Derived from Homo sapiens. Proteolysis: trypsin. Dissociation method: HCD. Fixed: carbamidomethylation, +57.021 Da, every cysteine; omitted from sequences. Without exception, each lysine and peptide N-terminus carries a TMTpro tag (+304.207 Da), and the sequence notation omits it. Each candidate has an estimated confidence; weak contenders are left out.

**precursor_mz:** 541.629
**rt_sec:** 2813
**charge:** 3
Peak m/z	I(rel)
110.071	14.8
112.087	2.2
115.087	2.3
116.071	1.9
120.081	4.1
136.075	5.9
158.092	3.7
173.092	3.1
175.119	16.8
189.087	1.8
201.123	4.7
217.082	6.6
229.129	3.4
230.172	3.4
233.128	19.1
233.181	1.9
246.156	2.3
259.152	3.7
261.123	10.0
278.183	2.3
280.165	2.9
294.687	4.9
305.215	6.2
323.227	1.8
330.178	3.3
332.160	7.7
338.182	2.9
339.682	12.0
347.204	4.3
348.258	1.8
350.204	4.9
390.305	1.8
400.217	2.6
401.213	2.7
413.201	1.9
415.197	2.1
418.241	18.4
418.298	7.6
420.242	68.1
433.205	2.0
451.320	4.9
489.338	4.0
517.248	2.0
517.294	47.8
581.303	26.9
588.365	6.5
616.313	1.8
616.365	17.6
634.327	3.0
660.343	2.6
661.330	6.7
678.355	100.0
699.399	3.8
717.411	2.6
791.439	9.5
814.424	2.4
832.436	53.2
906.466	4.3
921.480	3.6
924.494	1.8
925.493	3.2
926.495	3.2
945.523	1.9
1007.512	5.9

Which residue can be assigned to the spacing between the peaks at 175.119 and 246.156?
The gap is 71.037, which matches alanine (A), residue mass 71.037.

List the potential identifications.
1. DPVTDIPYATAR | secure, 99%

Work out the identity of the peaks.
175.119 -> y1, 246.156 -> y2, 347.204 -> y3, 418.241 -> y4, 581.303 -> y5, 678.355 -> y6, 339.682 -> y6(2+), 791.439 -> y7, 906.466 -> y8, 1007.512 -> y9, 420.242 -> b1, 517.294 -> b2, 616.365 -> b3, 717.411 -> b4, 832.436 -> b5, 945.523 -> b6, 158.092 -> y1-NH3, 229.129 -> y2-NH3, 330.178 -> y3-NH3, 401.213 -> y4-NH3, 660.343 -> y6-H2O, 661.330 -> y6-NH3, 699.399 -> b4-H2O, 814.424 -> b5-H2O, 588.365 -> a3, 173.092 -> int(AT), 189.087 -> int(TD-CO), 201.123 -> int(VT), 217.082 -> int(TD), 233.128 -> int(PY-CO), 261.123 -> int(PY), 332.160 -> int(PYA), 413.201 -> int(PVTD), 433.205 -> int(PYAT), 112.087 -> Imm-R-NH3, 136.075 -> Imm-Y, 305.215 -> cleaved tag

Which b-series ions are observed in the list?
b1, b2, b3, b4, b5 and b6.